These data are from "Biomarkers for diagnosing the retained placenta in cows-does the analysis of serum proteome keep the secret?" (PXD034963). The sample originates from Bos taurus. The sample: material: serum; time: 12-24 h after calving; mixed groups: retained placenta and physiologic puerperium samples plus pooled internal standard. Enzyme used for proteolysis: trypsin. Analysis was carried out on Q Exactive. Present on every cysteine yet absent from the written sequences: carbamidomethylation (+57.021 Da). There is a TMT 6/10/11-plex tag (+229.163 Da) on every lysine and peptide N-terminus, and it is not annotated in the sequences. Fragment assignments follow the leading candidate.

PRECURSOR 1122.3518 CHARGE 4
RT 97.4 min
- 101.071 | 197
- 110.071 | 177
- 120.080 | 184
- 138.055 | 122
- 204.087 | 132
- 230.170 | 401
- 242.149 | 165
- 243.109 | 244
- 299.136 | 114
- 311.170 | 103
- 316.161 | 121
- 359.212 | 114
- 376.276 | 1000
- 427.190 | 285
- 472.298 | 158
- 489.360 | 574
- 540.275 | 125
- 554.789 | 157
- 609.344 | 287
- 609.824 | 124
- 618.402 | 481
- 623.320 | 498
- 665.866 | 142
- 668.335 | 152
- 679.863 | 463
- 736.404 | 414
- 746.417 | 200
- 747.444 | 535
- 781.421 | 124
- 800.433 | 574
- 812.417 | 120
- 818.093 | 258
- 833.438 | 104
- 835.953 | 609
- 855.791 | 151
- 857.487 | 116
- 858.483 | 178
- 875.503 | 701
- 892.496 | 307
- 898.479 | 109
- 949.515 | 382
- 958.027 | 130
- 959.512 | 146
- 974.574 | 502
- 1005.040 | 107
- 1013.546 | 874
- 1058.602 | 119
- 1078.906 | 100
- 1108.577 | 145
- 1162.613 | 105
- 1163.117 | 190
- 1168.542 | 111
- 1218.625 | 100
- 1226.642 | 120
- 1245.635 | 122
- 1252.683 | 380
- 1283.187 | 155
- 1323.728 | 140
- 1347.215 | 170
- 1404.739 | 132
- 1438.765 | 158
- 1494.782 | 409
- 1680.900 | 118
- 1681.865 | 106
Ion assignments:
| m/z | ion |
|---|---|
| 376.276 | y1 |
| 489.360 | y2 |
| 618.402 | y3 |
| 747.444 | y4 |
| 875.503 | y5 |
| 974.574 | y6 |
| 1252.683 | y8 |
| 1323.728 | y9 |
| 1494.782 | y11 |
| 1680.900 | y13 |
| 359.212 | b1 |
| 472.298 | b2 |
| 746.417 | b4 |
| 833.438 | b5 |
| 1108.577 | b7 |
| 554.789 | b7 2+ |
| 1245.635 | b8 |
| 623.320 | b8 2+ |
| 679.863 | b9 2+ |
| 736.404 | b10 2+ |
| 800.433 | b11 2+ |
| 835.953 | b12 2+ |
| 892.496 | b13 2+ |
| 949.515 | b14 2+ |
| 1013.546 | b15 2+ |
| 1162.613 | b18 2+ |
| 1226.642 | b19 2+ |
| 818.093 | b19 3+ |
| 1283.187 | b20 2+ |
| 855.791 | b20 3+ |
| 1347.215 | b21 2+ |
| 898.479 | b21 3+ |
| 1078.906 | b27 3+ |
| 857.487 | y5-H2O |
| 858.483 | y5-NH3 |
| 1005.040 | b15-NH3 2+ |
| 1438.765 | b23-NH3 2+ |
| 242.149 | internal-LQ |
| 243.109 | internal-NQ |
| 299.136 | internal-PSN |
| 540.275 | internal-PSNQL |
| 668.335 | internal-PSNQLQ |
| 101.071 | imm. Q |
| 110.071 | imm. H |
| 120.080 | imm. F |
| 230.170 | cleaved tag |
| 1163.117 | b18 2+ iso1 |
Shortlist: {"EIHHSFQHLLQALNQPSNQLQLSVGNAMFVQEELK": "99%"}
Calculated mass: 4485.3633 Da | Intensity explained: 85% | Bonds covered: 27 of 34 | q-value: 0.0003 | Residues the ladder does not order: F6-Q7, P16-N18, S23-V24, G25-N26, M28-F29